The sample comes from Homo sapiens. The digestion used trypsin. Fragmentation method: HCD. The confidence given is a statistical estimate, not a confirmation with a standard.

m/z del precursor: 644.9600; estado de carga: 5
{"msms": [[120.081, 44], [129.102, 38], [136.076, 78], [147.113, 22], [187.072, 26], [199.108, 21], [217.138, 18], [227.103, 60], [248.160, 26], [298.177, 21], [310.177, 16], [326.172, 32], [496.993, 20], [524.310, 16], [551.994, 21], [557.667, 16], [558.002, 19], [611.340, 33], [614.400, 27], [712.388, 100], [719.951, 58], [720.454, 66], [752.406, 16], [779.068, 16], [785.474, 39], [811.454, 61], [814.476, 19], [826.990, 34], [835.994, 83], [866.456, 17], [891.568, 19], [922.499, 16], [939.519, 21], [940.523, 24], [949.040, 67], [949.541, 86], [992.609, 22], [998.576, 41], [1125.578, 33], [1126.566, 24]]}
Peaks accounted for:
712.388: y6
949.541: b17 2+ M+1
835.994: b15 2+
136.076: imm. Y
949.040: b17 2+
720.454: b13 2+ M+1
811.454: y7
227.103: int. PE
719.951: b13 2+
120.081: imm. F
998.576: b18 2+
785.474: b14 2+
129.102: y1-H2O
826.990: b15-H2O 2+
1125.578: y10
611.340: y5
326.172: int. PEV
614.400: b11 2+
248.160: y2
187.072: int. GE
940.523: b17-NH3 2+
147.113: y1
939.519: y8
199.108: int. TP
558.002: b15 3+ M+1
922.499: y8-NH3
557.667: b15 3+
524.310: y4
Candidate: KVVGKFSIRLVPNMTPEVVGEQVTSYLTK with an M+1 precursor (more likely than not, 70%); else KVVGKFSIRLVPNMTPEVVGEQ(+0.98)VTSYLTK (less likely, 20%)
Neutral mass: 3219.764 Da (M+1 peak)